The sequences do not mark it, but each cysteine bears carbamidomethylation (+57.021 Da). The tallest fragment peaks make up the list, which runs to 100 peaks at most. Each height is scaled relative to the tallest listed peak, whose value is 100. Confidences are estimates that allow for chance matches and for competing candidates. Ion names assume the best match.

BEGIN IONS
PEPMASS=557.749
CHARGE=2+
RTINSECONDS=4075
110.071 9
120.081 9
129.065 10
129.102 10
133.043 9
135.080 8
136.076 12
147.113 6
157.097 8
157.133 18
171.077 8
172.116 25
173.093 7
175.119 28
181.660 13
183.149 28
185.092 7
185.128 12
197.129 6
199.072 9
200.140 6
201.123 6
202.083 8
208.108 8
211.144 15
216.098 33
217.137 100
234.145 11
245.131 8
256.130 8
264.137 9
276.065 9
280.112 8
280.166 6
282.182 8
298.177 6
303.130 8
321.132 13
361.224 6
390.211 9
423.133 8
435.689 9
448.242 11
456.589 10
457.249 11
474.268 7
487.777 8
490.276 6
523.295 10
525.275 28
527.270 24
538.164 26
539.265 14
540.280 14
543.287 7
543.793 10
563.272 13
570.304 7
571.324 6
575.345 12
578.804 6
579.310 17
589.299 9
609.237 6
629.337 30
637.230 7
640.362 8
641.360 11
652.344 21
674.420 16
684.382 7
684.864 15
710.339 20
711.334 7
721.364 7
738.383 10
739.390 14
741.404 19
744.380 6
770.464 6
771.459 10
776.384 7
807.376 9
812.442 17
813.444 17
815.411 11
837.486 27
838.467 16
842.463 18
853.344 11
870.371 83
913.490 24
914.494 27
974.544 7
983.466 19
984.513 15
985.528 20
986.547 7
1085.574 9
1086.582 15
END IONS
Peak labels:
- immonium F, 120.081
- y_1-H2O, 129.102
- immonium C(cam), 133.043
- y_1, 147.113
- a_2, 217.137
- y_2, 234.145
- b_2, 245.131
- int. CFD, 423.133
- y_7 2+, 435.689
- y_4, 448.242
- int. CFDD, 538.164
- y_5, 563.272
- y_6, 710.339
- y_7-NH3, 853.344
- y_7, 870.371
- y_8, 983.466
Proposed sequence: MICFDDVSK
Confidence: near certain
Modifications: only the fixed ones
Formula: C47H75N11O16S2
Theoretical neutral mass: 1113.4835 Da
Share of listed intensity explained: 25%
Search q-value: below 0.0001
Measured neutral mass: 1113.483 Da

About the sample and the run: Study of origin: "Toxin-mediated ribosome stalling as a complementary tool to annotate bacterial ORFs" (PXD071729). Material from Mycobacterium tuberculosis H37Rv was analysed. Protease for the digest: trypsin. Run on Orbitrap Eclipse.